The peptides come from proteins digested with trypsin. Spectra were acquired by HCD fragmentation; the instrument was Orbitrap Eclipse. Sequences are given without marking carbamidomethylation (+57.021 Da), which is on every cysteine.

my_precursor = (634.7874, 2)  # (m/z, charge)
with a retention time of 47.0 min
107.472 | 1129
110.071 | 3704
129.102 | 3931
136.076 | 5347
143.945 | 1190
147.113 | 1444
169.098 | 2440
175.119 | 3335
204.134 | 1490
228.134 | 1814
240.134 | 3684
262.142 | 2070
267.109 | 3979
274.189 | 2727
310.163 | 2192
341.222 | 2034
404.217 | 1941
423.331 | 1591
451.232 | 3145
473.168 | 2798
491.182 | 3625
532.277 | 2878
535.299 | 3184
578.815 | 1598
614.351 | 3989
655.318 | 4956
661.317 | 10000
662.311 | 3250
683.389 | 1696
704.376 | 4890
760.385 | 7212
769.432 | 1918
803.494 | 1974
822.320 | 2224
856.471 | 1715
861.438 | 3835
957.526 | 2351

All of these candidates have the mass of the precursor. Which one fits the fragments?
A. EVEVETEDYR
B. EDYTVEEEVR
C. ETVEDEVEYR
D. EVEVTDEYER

EDYTVEEEVR, labeled B. b and y ions with a match: 1 for A, 6 for B, 1 for C and 1 for D.

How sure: very strong
Peak assignments: y1 at 175.119, y2 at 274.189, y4 at 532.277, y5 at 661.317, y6 at 760.385, y7 at 861.438, b4-H2O at 491.182, immonium Y at 136.076